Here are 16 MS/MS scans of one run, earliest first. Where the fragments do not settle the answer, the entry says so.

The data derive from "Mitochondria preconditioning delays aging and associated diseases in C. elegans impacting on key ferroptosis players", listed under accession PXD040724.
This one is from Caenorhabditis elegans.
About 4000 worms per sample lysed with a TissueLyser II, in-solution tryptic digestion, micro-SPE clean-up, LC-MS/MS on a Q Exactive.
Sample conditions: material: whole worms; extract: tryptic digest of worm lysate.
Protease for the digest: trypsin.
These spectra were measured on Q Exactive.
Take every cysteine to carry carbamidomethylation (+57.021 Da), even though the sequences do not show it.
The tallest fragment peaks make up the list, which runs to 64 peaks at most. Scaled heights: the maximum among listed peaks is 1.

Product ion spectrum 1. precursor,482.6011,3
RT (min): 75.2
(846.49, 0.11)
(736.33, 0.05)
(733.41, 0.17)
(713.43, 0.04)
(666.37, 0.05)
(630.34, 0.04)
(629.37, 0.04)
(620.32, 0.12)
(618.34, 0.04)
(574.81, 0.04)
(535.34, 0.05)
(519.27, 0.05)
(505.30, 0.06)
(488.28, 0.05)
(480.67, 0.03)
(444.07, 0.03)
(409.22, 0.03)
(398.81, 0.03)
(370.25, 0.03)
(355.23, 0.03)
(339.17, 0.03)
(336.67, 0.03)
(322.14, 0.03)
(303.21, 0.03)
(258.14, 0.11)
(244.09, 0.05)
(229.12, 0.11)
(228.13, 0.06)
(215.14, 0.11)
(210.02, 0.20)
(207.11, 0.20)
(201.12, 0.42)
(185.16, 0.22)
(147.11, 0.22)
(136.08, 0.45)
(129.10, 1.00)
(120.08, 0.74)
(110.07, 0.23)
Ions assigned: [(147.11, "y1"), (505.30, "y4"), (620.32, "y5"), (733.41, "y6"), (846.49, "y7"), (258.14, "b3"), (129.10, "y1-H2O")]
Rank 1: SGLVNELIDTKEK
Confidence: 90%
Error: +2.9 ppm | Bonds covered: 6 of 12 | Measured neutral mass: 1444.781 Da | Order not shown by the fragments: S1-L3, V4-E6, T10-E12

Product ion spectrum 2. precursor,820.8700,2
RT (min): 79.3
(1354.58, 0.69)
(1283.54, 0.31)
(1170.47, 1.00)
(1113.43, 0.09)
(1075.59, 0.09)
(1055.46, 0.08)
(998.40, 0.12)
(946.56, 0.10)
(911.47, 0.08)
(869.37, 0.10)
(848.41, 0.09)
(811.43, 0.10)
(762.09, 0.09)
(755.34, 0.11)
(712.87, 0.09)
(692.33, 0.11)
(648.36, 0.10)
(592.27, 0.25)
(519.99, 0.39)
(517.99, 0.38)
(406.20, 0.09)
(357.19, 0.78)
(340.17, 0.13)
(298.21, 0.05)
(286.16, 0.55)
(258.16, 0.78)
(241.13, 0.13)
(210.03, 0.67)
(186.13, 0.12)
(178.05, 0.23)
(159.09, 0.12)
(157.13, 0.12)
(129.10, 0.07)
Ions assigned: nothing assigned
Rank 1: none found
Measured neutral mass: 1639.725 Da

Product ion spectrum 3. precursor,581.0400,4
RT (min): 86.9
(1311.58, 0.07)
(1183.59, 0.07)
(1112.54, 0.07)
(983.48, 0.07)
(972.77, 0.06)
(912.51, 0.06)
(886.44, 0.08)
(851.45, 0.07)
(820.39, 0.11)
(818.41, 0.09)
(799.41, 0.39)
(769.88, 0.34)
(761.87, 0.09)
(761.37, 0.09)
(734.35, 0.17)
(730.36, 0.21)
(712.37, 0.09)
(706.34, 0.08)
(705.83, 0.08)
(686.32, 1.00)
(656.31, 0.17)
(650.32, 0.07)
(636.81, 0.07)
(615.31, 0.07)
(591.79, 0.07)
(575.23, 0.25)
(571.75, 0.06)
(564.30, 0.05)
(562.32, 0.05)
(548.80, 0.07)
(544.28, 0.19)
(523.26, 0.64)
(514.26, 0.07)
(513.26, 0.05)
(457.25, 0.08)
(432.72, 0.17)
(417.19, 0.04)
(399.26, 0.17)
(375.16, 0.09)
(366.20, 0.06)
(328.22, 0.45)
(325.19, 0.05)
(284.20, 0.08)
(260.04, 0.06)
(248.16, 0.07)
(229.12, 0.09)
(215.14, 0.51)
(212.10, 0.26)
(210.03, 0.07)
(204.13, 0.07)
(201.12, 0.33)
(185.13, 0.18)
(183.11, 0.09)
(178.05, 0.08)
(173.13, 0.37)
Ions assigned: nothing assigned
Rank 1: unidentified
Measured neutral mass: 2320.131 Da

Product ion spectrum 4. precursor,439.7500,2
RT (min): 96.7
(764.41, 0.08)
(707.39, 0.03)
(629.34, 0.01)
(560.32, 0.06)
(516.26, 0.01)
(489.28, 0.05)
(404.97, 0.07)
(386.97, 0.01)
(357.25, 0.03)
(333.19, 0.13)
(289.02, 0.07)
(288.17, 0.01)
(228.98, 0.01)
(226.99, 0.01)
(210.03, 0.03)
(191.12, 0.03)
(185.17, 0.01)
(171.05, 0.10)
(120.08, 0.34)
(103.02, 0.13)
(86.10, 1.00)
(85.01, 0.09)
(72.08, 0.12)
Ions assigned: [(333.19, "y2"), (489.28, "y4"), (560.32, "y5"), (707.39, "y6"), (764.41, "y7"), (72.08, "V immonium"), (86.10, "L/I immonium"), (120.08, "F immonium")]
Rank 1: LGFAGVWK with an M+1 precursor
Confidence: 90%
Bonds covered: 5 of 7 | Measured neutral mass: 877.485 Da (M+1 peak) | Order not shown by the fragments: G5-V6, W7-K8

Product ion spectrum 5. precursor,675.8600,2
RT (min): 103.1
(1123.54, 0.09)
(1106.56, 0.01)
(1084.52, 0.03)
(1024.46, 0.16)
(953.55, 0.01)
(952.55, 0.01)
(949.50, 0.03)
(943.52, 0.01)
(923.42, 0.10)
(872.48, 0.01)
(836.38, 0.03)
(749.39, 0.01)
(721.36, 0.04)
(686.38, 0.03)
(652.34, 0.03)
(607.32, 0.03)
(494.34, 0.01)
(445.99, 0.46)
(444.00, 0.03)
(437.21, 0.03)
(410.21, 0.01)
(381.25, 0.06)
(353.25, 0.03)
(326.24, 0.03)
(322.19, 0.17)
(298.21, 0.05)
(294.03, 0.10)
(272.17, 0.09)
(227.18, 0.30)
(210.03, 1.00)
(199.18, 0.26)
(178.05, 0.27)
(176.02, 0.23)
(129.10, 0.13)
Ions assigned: [(322.19, "y2"), (437.21, "y3"), (607.32, "y5"), (721.36, "y6"), (836.38, "y7"), (923.42, "y8"), (1024.46, "y9"), (1123.54, "y10"), (227.18, "b2"), (326.24, "b3"), (199.18, "a2")]
Rank 1: LLVTSDNGLDFR with an M+1 precursor
Confidence: 90%
Bonds covered: 8 of 11 | Measured neutral mass: 1349.705 Da (M+1 peak) | Order not shown by the fragments: G8-L9, F11-R12

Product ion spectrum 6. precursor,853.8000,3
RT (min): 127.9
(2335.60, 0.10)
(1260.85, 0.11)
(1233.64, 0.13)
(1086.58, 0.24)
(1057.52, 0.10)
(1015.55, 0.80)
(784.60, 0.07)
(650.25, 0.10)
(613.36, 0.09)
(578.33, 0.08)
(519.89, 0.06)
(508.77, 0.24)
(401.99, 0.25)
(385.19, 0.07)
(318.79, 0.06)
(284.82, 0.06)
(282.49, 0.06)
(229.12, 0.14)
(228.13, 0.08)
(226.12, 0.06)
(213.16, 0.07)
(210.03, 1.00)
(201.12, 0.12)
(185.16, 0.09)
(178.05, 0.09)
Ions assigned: nothing assigned
Rank 1: none found
Measured neutral mass: 2558.378 Da

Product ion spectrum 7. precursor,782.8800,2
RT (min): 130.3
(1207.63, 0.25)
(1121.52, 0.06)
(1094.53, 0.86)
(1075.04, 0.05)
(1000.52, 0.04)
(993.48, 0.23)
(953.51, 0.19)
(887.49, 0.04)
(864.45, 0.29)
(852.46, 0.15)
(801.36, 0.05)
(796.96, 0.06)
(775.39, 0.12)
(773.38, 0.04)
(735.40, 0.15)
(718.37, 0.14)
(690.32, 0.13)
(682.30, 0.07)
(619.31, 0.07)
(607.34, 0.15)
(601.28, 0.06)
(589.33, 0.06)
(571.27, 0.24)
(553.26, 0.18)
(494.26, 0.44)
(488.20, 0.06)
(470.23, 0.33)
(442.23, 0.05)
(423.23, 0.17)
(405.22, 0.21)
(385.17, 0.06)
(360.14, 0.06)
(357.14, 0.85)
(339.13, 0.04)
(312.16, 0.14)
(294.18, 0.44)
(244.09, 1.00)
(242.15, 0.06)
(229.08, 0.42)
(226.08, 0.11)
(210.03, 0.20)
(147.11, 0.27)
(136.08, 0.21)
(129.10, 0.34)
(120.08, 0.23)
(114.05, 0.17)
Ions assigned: nothing assigned
Rank 1: unknown
Measured neutral mass: 1563.745 Da

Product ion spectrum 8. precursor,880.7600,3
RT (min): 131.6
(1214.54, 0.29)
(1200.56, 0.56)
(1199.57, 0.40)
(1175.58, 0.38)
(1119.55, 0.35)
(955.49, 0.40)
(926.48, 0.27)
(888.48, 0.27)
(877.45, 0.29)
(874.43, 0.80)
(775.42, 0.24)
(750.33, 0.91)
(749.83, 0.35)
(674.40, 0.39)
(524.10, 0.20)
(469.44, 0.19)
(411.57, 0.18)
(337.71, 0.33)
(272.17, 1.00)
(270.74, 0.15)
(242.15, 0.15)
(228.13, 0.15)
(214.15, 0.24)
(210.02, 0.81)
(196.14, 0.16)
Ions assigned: nothing assigned
Rank 1: none found
Measured neutral mass: 2639.258 Da

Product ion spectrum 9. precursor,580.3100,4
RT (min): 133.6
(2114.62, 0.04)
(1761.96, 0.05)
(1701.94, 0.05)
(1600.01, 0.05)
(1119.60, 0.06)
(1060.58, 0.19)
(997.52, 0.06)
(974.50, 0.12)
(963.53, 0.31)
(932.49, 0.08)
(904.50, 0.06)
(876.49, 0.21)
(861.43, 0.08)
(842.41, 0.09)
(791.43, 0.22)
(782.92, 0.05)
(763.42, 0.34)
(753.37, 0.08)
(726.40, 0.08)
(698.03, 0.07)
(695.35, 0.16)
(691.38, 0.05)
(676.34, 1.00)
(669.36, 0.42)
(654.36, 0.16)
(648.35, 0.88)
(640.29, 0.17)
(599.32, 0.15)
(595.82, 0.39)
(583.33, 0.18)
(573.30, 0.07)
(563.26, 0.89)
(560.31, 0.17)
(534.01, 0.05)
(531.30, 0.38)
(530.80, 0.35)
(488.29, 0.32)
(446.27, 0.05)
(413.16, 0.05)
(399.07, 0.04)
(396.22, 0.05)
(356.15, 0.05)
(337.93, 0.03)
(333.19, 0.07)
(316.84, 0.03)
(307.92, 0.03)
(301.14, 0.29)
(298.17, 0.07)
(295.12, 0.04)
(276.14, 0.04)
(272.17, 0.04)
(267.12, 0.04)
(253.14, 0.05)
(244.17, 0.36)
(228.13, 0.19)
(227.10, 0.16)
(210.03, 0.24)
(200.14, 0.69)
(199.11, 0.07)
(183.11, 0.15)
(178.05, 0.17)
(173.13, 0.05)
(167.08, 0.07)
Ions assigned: nothing assigned
Rank 1: not identified
Measured neutral mass: 2317.211 Da

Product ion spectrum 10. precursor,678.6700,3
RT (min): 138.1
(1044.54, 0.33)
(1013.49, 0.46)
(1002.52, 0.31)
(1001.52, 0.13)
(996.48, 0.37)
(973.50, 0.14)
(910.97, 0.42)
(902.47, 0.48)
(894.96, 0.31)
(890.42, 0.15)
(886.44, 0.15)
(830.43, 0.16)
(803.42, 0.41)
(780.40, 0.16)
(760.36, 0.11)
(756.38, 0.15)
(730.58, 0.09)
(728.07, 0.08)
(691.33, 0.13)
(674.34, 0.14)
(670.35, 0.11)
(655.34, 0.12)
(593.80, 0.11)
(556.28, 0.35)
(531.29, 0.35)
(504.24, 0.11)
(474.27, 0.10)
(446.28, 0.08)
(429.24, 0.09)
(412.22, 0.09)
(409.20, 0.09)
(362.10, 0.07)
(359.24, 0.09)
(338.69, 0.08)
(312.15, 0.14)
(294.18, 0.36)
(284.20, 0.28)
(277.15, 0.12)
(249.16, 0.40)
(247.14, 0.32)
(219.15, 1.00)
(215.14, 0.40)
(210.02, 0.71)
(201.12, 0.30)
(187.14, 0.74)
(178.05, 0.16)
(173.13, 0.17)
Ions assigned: nothing assigned
Rank 1: unidentified
Measured neutral mass: 2032.988 Da

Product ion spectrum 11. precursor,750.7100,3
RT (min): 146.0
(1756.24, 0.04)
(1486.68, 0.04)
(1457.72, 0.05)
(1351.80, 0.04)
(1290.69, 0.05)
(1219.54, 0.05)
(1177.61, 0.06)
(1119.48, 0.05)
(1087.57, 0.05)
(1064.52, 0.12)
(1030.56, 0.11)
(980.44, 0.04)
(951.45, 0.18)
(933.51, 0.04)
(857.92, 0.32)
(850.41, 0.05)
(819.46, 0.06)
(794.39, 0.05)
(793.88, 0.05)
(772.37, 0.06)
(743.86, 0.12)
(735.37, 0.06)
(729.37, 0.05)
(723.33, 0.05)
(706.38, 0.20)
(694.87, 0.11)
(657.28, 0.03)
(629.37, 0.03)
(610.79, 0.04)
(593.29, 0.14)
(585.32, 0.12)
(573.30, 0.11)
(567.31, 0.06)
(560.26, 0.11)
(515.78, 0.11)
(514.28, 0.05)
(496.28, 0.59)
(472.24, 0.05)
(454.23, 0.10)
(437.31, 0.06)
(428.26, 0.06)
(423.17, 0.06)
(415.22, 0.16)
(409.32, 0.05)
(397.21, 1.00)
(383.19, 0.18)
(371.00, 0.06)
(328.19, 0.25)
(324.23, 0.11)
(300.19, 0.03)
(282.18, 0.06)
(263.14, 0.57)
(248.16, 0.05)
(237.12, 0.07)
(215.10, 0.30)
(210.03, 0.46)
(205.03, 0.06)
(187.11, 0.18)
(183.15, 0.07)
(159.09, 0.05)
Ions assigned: nothing assigned
Rank 1: unknown
Measured neutral mass: 2249.108 Da

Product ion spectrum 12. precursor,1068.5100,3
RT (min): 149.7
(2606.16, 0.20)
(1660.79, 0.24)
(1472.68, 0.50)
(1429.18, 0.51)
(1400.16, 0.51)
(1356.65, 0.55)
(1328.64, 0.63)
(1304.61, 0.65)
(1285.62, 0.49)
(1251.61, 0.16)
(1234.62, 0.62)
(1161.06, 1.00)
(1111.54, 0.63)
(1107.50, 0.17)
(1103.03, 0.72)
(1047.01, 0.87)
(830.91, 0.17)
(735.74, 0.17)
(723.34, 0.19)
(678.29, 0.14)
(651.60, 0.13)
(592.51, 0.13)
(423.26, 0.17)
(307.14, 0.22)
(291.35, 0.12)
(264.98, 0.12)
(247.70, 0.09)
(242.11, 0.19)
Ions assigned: nothing assigned
Rank 1: no confident match
Measured neutral mass: 3202.508 Da

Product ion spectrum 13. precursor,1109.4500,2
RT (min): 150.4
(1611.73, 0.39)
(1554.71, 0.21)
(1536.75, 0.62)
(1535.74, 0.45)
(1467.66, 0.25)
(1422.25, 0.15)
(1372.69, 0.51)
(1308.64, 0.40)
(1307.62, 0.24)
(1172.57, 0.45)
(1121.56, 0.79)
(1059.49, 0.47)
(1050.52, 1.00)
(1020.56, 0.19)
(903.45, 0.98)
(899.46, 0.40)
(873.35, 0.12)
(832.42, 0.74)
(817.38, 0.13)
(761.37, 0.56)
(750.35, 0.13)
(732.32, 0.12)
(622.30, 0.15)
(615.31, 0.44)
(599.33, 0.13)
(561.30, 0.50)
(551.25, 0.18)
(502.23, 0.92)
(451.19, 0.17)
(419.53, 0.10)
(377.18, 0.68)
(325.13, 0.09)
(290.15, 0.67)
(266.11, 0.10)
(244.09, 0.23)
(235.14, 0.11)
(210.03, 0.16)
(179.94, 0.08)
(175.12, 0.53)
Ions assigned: nothing assigned
Rank 1: none found
Measured neutral mass: 2216.885 Da

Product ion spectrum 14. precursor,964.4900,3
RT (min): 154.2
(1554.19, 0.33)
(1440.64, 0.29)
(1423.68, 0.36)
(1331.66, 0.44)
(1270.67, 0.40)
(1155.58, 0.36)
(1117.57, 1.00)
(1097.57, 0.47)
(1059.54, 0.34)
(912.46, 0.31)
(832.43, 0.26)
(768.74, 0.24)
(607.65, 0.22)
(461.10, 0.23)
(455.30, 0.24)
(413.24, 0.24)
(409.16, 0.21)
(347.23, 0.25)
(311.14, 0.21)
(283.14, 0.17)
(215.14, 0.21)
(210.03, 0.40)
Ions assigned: [(347.23, "y3"), (832.43, "y7"), (1117.57, "y10"), (1331.66, "y12"), (455.30, "b4"), (215.14, "y4-NH3++")]
Rank 1: KNVILLGDSVGDAFMDVGVEEEQVSLK
Confidence: 60%
Measured neutral mass: 2890.448 Da

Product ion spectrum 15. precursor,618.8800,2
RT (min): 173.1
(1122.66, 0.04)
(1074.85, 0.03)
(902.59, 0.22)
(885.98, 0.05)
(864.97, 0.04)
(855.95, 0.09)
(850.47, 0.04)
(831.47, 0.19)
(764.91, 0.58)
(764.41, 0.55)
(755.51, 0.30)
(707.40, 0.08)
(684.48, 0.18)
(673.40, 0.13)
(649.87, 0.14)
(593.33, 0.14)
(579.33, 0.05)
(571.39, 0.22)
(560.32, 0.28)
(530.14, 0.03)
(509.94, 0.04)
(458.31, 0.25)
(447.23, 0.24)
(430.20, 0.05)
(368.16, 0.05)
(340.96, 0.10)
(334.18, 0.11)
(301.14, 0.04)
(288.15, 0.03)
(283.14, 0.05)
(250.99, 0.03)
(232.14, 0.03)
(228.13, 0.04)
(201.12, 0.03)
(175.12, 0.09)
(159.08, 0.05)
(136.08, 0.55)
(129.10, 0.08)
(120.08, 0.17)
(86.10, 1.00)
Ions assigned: [(175.12, "y1"), (458.31, "y4"), (571.39, "y5"), (684.48, "y6"), (755.51, "y7"), (902.59, "y8"), (1122.66, "y10"), (334.18, "b3"), (368.16, "internal GYF"), (86.10, "L/I immonium"), (120.08, "F immonium"), (136.08, "Y immonium")]
Rank 1: LGYFALIGLLR with an M+1 precursor
Confidence: 90%
Bonds covered: 7 of 10 | Measured neutral mass: 1235.745 Da (M+1 peak) | Order not shown by the fragments: G2-Y3, G8-L10

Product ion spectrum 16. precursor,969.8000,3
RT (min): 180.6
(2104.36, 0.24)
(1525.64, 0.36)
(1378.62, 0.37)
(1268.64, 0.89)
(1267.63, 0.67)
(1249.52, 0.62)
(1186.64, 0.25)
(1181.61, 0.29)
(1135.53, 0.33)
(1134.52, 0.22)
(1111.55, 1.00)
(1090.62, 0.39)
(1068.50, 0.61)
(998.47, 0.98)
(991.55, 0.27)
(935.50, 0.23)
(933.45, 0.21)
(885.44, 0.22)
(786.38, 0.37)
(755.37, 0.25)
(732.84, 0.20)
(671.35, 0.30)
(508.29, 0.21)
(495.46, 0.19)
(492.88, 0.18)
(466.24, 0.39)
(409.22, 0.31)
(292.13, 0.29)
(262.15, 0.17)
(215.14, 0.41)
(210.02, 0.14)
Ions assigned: nothing assigned
Rank 1: no confident match
Measured neutral mass: 2906.378 Da